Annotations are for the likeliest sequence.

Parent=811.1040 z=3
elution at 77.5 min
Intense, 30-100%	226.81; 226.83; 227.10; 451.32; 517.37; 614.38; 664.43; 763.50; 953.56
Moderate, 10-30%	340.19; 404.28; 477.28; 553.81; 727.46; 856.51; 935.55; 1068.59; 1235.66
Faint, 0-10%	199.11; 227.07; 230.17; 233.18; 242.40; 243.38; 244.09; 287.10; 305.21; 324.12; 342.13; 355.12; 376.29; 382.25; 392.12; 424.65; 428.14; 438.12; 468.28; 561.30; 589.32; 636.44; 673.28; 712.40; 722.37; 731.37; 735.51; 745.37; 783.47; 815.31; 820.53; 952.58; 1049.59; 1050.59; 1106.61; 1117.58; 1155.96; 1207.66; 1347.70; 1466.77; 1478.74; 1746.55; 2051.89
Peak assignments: 451.32 = y1 +K[+304.2071], 614.38 = y2 +Y, 727.46 = y3 +I, 856.51 = y4 +E, 953.56 = y5 +P, 477.28 = y5++, 1068.59 = y6 +D, 404.28 = b1 +[+304.2071]-V, 517.37 = b2 +I, 664.43 = b3 +F, 763.50 = b4 +V, 820.53 = b5 +G, 935.55 = b6 +D, 1049.59 = b7 +N, 1106.61 = b8 +G, 1235.66 = b9 +E, 1478.74 = b11 +QD, 468.28 = y5-H2O++, 376.29 = a1, 636.44 = a3, 735.51 = a4, 1207.66 = a9, 199.11 = internal PE-CO, 227.10 = internal PE, 244.09 = internal QD, 287.10 = internal GDN, 324.12 = internal DPE-H2O, 340.19 = internal PEI, 342.13 = internal DPE, 305.21 = whole tag, 1050.59 = b7 isotope
Candidate sequences:
1. [+304.2071]-VIFVGDNGEQDPEIYK[+304.2071] (99%)
Chemical formula: C98[13C]14H173N21[15N]4O34 | Neutral mass: 2430.290 Da | Order not shown by the fragments: none

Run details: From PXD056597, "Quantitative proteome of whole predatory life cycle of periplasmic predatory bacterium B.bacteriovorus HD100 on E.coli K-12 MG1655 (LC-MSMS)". Organism of origin: Bdellovibrio bacteriovorus HD100. Experimental condition: strain: HD100 and K-12 MG1655; material: cell pellet; genotype: wild type; medium: Ca/HEPES buffer. The proteins were cleaved with trypsin. Acquisition instrument: Orbitrap Fusion Lumos.